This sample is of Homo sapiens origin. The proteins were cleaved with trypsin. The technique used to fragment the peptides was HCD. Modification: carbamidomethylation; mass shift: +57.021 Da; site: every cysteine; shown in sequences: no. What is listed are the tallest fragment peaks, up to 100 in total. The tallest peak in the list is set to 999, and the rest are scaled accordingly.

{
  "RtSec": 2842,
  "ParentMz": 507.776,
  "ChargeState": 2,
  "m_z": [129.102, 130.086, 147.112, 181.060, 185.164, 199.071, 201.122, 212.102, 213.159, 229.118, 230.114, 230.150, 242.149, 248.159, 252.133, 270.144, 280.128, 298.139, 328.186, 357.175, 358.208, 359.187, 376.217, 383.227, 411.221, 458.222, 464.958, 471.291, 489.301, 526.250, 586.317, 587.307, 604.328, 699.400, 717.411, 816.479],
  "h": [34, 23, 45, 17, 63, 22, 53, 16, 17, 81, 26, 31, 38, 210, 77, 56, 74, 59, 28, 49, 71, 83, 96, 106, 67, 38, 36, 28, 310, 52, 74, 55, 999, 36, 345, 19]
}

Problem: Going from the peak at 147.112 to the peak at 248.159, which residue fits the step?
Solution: Peak-to-peak difference 101.047; matches threonine (T), residue mass 101.048.

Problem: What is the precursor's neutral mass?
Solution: 1013.537 Da, from (m/z − 1.00728) × 2.

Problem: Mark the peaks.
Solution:
147.112 y1 +K
248.159 y2 +T
376.217 y3 +Q
489.301 y4 +L
604.328 y5 +D
717.411 y6 +I
816.479 y7 +V
199.071 b2 +[Gln->pyro-Glu]-QS
298.139 b3 +V
411.221 b4 +I
526.250 b5 +D
129.102 y1-H2O
130.086 y1-NH3
230.150 y2-H2O
358.208 y3-H2O
359.187 y3-NH3
471.291 y4-H2O
586.317 y5-H2O
587.307 y5-NH3
699.400 y6-H2O
181.060 b2-H2O
280.128 b3-H2O
270.144 a3
383.227 a4
185.164 int. VI-CO
201.122 int. ID-CO
212.102 int. QT-H2O
213.159 int. VI
229.118 int. ID
230.114 int. QT
242.149 int. LQ
328.186 int. VID
357.175 int. DLQ
458.222 int. DLQT

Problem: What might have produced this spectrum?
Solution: [Gln->pyro-Glu]-QSVIDLQTK
How sure: confident, 99%
Next best: none

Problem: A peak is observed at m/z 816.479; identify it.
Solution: m/z 816.479 = y7; the last 7 residues (VIDLQTK), charge 1+.

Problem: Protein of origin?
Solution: Coiled-coil domain-containing protein 158 (CCDC158, Q5M9N0), residues 110 to 118.

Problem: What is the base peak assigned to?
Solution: Ion y5 is the peak at m/z 604.328: the last 5 residues (DLQTK), charge 1+.

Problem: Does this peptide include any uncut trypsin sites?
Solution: None.